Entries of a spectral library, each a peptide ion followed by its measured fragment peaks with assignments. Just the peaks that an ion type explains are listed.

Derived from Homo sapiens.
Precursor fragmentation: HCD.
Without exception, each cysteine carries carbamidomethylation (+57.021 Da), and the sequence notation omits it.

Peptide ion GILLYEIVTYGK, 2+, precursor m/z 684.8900
{129.102, 18%} (y1-H2O)
{130.087, 7%} (y1-NH3)
{136.076, 16%} (imm Y)
{143.118, 58%} (a2)
{147.113, 16%} (y1)
{171.113, 41%} (b2)
{199.181, 26%} (internal-IL-CO)
{204.134, 9%} (y2)
{215.139, 5%} (internal-EI-CO)
{227.176, 16%} (internal-IL)
{243.133, 6%} (internal-EI)
{284.197, 84%} (b3)
{293.112, 9%} (internal-YE)
{367.196, 23%} (y3)
{468.247, 40%} (y4)
{567.311, 21%} (y5)
{680.396, 19%} (y6)
{809.451, 36%} (y7)
{972.504, 100%} (y8)
{1085.585, 37%} (y9)
Reliability: 0.90

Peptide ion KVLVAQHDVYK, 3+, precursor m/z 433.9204
{110.072, 33%} (imm H)
{129.103, 100%} (y1-H2O)
{130.087, 24%} (y1-NH3)
{136.076, 26%} (imm Y)
{147.113, 23%} (y1)
{211.145, 14%} (b2-NH3)
{228.172, 4%} (b2)
{292.167, 4%} (y2-H2O)
{310.178, 19%} (y2)
{312.230, 5%} (internal-VLV)
{324.227, 7%} (b3-NH3)
{352.163, 12%} (internal-HDV)
{381.154, 4%} (internal-QHD)
{386.688, 4%} (y6-NH3++)
{409.246, 16%} (y3)
{423.299, 7%} (b4-NH3)
{430.721, 5%} (y7++)
{437.745, 8%} (b8-NH3++)
{440.325, 7%} (b4)
{446.259, 5%} (b8++)
{452.190, 15%} (internal-AQHD)
{480.257, 8%} (y8++)
{511.367, 6%} (b5)
{515.228, 8%} (internal-HDVY)
{524.274, 19%} (y4)
{536.797, 5%} (y9++)
{661.334, 29%} (y5)
{772.368, 9%} (y6-NH3)
{789.391, 7%} (y6)
{860.430, 31%} (y7)
{959.498, 13%} (y8)
Reliability: 0.99

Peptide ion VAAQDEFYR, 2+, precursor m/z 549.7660
{101.071, 11%} (imm Q)
{120.081, 16%} (imm F)
{136.076, 16%} (imm Y)
{143.118, 75%} (a2)
{171.113, 76%} (b2)
{175.119, 46%} (y1)
{200.103, 21%} (internal-AQ)
{242.151, 12%} (b3)
{338.184, 12%} (y2)
{429.194, 5%} (y6++)
{485.251, 17%} (y3)
{614.294, 26%} (y4)
{729.320, 82%} (y5)
{840.350, 19%} (y6-NH3)
{857.377, 44%} (y6)
{928.416, 100%} (y7)
{999.455, 54%} (y8)
Reliability: 0.99

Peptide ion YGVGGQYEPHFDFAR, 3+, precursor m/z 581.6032
{120.081, 26%} (imm F)
{129.102, 16%} (internal-GV-CO)
{136.076, 100%} (imm Y)
{157.097, 5%} (internal-GV)
{175.119, 9%} (y1)
{186.087, 9%} (internal-GQ)
{193.097, 11%} (a2)
{214.118, 7%} (internal-GVG)
{221.092, 35%} (b2)
{235.119, 6%} (internal-PH)
{243.111, 15%} (internal-GGQ)
{293.115, 3%} (internal-YE)
{359.173, 3%} (b4-H2O)
{393.225, 14%} (y3)
{396.692, 10%} (y6++)
{445.220, 29%} (y7++)
{500.736, 7%} (y8-H2O++)
{508.251, 8%} (y4)
{591.275, 3%} (y9++)
{646.790, 6%} (y10-NH3++)
{655.318, 18%} (y5)
{683.815, 6%} (y11++)
{703.807, 3%} (y12-NH3++)
{712.323, 23%} (y12++)
{792.378, 8%} (y6)
{889.431, 81%} (y7)
{1018.475, 19%} (y8)
{1181.541, 12%} (y9)
Reliability: 0.99